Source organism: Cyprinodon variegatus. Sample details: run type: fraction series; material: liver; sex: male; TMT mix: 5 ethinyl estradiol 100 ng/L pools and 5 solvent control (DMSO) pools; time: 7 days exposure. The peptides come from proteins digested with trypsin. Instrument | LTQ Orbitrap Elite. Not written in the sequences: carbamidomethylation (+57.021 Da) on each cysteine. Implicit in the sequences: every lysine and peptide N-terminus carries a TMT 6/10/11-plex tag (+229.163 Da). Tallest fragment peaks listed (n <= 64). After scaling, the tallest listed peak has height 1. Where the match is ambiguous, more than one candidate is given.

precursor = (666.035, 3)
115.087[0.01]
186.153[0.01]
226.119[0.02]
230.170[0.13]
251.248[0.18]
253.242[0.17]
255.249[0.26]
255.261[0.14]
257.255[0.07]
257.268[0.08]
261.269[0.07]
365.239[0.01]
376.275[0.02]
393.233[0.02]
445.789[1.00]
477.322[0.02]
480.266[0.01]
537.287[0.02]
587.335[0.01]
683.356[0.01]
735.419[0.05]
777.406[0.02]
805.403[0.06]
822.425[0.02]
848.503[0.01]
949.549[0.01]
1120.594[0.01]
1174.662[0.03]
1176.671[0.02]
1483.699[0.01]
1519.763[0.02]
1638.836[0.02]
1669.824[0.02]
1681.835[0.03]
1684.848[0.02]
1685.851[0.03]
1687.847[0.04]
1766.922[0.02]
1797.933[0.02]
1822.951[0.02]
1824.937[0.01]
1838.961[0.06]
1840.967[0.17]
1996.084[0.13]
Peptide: YSGERPQTLGSNTK
Assignment confidence: 90%
Molecular formula: C80[13C]8H144N22[15N]2O28 | Matched intensity: 18% | Backbone bonds with an ion: 9 of 13 | From protein: UDP-glucuronosyltransferase (A0A3Q2D3K9) | Species: Cyprinodon variegatus
Fragment ions: 230.170: tag ion | 365.239: a1 | 376.275: y1 | 393.233: b1 | 477.322: y2 | 480.266: b2 | 537.287: b3 | 735.419: y5 | 805.403: b5-NH3 | 822.425: b5 | 848.503: y6 | 949.549: y7 | 1174.662: y9 | 1519.763: b12 | 1996.084: p